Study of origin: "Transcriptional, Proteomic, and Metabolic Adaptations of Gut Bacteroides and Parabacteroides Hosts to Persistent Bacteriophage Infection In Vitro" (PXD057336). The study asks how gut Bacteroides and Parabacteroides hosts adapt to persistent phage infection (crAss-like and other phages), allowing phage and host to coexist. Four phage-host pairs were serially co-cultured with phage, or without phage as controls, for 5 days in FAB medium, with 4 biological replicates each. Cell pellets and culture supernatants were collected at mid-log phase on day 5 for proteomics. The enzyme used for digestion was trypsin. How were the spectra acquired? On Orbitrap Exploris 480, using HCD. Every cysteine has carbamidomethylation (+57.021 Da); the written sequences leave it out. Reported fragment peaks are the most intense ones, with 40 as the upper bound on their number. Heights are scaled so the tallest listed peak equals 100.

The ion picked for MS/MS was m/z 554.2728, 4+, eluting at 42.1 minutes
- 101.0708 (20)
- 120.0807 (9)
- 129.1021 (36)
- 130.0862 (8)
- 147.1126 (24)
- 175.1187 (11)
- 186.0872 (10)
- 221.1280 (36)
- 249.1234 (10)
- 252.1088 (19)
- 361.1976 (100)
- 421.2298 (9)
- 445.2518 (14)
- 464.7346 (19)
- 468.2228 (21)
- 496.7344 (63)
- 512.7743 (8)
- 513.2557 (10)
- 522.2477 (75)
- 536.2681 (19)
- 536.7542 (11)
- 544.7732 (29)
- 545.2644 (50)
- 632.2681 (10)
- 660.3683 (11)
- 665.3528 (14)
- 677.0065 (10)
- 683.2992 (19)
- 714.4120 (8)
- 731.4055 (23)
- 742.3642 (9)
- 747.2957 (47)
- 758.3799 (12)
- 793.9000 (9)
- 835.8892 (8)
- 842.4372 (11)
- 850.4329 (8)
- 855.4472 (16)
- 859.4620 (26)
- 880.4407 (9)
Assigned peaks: imm(Q) (101.0708) | y13++ (665.3528) | y4 (445.2518) | y15++ (758.3799) | y1 (175.1187) | b2 (186.0872) | y20+++ (677.0065) | y16++ (793.9000) | b17++ (835.8892)
First choice: ANADKQAGEAEARSEAAVQAAR
How sure: 0.90
Formula: C88H148N32O35 | Theoretical neutral mass: 2213.0785 Da | Matched intensity: 12% | Backbone bonds with an ion: 7 of 21 | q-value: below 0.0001 | Observed mass: 2213.062 Da